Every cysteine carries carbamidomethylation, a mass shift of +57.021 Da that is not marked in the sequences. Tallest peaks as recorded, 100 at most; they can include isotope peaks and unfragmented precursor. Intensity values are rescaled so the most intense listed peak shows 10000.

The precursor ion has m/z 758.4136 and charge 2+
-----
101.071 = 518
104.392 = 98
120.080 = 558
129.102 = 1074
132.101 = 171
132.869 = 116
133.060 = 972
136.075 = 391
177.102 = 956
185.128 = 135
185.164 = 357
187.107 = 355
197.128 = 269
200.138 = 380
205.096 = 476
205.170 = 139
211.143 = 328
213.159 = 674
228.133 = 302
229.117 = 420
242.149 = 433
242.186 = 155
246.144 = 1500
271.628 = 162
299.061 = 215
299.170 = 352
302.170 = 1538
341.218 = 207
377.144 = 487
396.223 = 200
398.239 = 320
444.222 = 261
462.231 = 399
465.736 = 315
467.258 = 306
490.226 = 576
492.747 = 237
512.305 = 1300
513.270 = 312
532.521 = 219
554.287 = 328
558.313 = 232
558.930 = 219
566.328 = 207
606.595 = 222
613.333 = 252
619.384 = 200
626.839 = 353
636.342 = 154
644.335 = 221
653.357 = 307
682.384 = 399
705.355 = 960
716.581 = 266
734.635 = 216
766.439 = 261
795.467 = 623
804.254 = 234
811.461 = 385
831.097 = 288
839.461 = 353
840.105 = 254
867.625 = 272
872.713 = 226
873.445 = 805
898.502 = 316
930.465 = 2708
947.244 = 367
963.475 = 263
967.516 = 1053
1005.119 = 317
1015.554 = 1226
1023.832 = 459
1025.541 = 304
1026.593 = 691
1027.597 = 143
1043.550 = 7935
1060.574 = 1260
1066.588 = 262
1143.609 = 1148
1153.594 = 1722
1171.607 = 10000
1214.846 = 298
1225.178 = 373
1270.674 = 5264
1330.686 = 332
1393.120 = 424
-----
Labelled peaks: 133.060 y(1) +N, 246.144 y(2) +L, 811.461 y(8), 898.502 y(9) +S, 1026.593 y(10) +K, 205.096 b(2) +GF, 377.144 b(4) +GD, 490.226 b(5) +L, 705.355 b(7) +KS, 873.445 b(9) +PA, 930.465 b(10) +G, 465.736 b(10)²⁺, 1043.550 b(11) +L, 1171.607 b(12) +Q, 1270.674 b(13) +V, 228.133 y(2)-H2O, 229.117 y(2)-NH3, 1025.541 b(11)-H2O, 513.270 b(11)-H2O²⁺, 1153.594 b(12)-H2O, 626.839 b(13)-H2O²⁺, 177.102 a(2), 462.231 a(5), 1015.554 a(11), 1143.609 a(12), 185.164 internal VL-CO, 213.159 internal VL, 242.149 internal LQ, 242.186 internal LK, 299.170 internal GLQ, 341.218 internal LQV, 398.239 internal GLQV, 467.258 internal PAGLQ, 566.328 internal PAGLQV, 101.071 immonium Q, 120.080 immonium F, 1027.597 y(10)+i
Ranking:
- GFGDLKSPAGLQVLN 0.99
Mods: none
Elemental formula: C68H110N18O21
Calculated monoisotopic mass: 1514.8093 Da
Backbone bonds with an ion: 11 of 14
Precursor neutral mass: 1514.813 Da

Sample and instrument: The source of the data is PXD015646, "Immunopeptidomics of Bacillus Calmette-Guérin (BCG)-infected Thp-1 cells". The peptides went into the measurement without being digested by a protease. The instrument was Orbitrap Fusion Lumos.